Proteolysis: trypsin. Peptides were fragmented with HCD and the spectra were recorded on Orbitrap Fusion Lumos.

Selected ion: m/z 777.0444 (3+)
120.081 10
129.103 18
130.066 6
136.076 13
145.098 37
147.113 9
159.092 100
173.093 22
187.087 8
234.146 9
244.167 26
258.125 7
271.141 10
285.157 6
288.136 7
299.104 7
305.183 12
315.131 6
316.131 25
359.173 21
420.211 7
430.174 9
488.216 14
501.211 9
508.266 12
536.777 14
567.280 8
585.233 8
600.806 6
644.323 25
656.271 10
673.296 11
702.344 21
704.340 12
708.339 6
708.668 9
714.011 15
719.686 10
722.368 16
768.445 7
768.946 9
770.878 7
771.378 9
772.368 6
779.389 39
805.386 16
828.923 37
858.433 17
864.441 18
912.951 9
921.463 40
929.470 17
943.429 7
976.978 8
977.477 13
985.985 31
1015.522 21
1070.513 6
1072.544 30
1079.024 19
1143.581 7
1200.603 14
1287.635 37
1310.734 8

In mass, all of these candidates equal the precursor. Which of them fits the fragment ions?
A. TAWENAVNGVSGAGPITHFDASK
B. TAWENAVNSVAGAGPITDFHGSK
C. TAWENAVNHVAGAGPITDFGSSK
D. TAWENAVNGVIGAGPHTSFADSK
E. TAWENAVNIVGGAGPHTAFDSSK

A, peptide TAWENAVNGVSGAGPITHFDASK.

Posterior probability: 99%
Peak annotations: 159.092 is Imm-W | 921.463 is y19 2+ | 779.389 is y16 2+ | 1287.635 is y13 | 145.098 is a2 | 828.923 is y17 2+ | 985.985 is y20 2+ | 1072.544 is y10 | 316.131 is int WE | 644.323 is y13 2+ | 173.093 is b2 | 1015.522 is y9 | 359.173 is b3 | 1079.024 is y21 2+ | 129.103 is y1-H2O | 864.441 is y18 2+ | 805.386 is y7 | 722.368 is y15 2+ | 536.777 is y10 2+ | 1200.603 is y12 | 488.216 is b4 | 977.477 is y20-NH3 2+ | 305.183 is y3 | 704.340 is y6 | 508.266 is y9 2+ | 673.296 is b6 | 719.686 is y21 3+ | 656.271 is b6-NH3 | 120.081 is Imm-F | 271.141 is int VNG | 501.211 is int AWEN | 430.174 is int WEN | 771.378 is parent-NH3 3+ | 912.951 is y19-NH3 2+ | 147.113 is y1 | 234.146 is y2 | 567.280 is y5 | 976.978 is y20-H2O 2+ | 585.233 is b5-NH3 | 420.211 is y4 | 258.125 is int AW | 770.878 is y16-NH3 2+ | 943.429 is b9 | 1143.581 is y11 | 288.136 is int WE-CO | 1070.513 is y21-NH3 2+ | 600.806 is y12 2+ | 285.157 is int NAV | 315.131 is int ENA | 772.368 is b7